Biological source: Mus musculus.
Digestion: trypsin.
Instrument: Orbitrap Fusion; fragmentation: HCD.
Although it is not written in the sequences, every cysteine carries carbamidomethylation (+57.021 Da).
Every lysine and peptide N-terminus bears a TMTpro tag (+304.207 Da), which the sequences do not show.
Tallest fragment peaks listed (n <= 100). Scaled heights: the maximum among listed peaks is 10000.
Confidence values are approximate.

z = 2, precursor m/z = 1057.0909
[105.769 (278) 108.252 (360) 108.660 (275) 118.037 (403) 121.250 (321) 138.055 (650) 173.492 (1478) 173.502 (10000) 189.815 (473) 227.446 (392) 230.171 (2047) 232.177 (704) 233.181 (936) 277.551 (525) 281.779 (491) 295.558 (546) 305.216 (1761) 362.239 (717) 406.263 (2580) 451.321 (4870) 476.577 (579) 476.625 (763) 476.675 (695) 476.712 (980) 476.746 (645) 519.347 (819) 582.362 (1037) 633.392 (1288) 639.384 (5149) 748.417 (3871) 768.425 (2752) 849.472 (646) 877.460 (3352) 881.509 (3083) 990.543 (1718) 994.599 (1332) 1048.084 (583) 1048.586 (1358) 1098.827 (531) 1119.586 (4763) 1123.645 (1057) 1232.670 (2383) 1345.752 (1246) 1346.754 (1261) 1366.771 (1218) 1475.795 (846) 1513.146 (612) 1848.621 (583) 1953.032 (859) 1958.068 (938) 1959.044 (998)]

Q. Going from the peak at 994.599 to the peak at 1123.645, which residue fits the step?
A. They sit 129.046 apart, and that matches glutamate (E) (residue mass 129.043).

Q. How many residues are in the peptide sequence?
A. The peptide has 13 residues.

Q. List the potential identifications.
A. TLNDELEIIEGMK
Conf.: 0.99

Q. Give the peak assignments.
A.
mz,ion
305.22,tag ion
406.26,b1
451.32,y1
519.35,b2
582.36,y2
633.39,b3
639.38,y3
748.42,b4
768.43,y4
877.46,b5
881.51,y5
990.54,b6
994.60,y6
1048.08,precursor-H2O++
1048.59,precursor-NH3++
1119.59,b7
1123.65,y7
1232.67,b8
1345.75,b9
1346.75,b9 iso1

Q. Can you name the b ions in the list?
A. b1, b2, b3, b4, b5, b6, b7, b8 and b9.